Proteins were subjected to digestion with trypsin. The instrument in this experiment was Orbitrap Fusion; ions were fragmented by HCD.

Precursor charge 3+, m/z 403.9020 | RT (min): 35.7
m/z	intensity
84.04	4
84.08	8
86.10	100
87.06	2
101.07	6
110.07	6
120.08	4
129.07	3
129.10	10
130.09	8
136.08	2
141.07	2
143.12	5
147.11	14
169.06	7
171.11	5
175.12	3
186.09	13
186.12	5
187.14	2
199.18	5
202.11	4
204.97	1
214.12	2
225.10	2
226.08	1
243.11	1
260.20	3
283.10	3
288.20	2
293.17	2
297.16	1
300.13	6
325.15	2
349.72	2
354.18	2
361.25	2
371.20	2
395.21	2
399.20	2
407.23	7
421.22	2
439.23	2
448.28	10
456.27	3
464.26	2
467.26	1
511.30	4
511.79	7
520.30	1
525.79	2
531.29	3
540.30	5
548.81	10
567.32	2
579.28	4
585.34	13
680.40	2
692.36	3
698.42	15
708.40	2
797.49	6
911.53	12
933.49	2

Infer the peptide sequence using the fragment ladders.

Precursor (3+) at m/z 403.9020: neutral mass 1208.684 Da.

y series, read from the C-terminus, beginning at water plus a proton (19.018):
y1 147.11: +128.09 = K
y2 260.20: +113.09 = L/I
y3 361.25: +101.05 = T
y4 448.28: +87.03 = S
y5 585.34: +137.06 = H
y6 698.42: +113.08 = L/I
y7 797.49: +99.07 = V
y8 911.53: +114.04 = N
Last y ion to MH+: 298.16 = a gap (residues unknown)

What the steps support is <298.16>NVLHSTLK; they leave the rest open. Each L may be isoleucine.

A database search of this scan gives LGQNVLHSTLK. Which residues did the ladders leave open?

LGQ accounts for the 298.16 gap (calc. 298.164).
Peptide mass: 1208.688 Da (calculated).

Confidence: 0.99
Peak assignments:
147.11	y1
260.20	y2
361.25	y3
448.28	y4
585.34	y5
293.17	y5²⁺
698.42	y6
349.72	y6²⁺
797.49	y7
911.53	y8
456.27	y8²⁺
520.30	y9²⁺
548.81	y10²⁺
171.11	b2
129.10	y1-H2O
130.09	y1-NH3
567.32	y5-H2O
680.40	y6-H2O
511.30	y9-H2O²⁺
511.79	y9-NH3²⁺
540.30	y10-NH3²⁺
143.12	a2
186.09	GQ internal
186.12	NV-CO internal
214.12	NV internal
225.10	HS internal
243.11	QN internal
300.13	GQN internal
399.20	GQNV internal
464.26	NVLH internal
84.04	Imm-Q-NH3
84.08	Imm-K-NH3
86.10	Imm-L/I
87.06	Imm-N
101.07	Imm-Q
110.07	Imm-H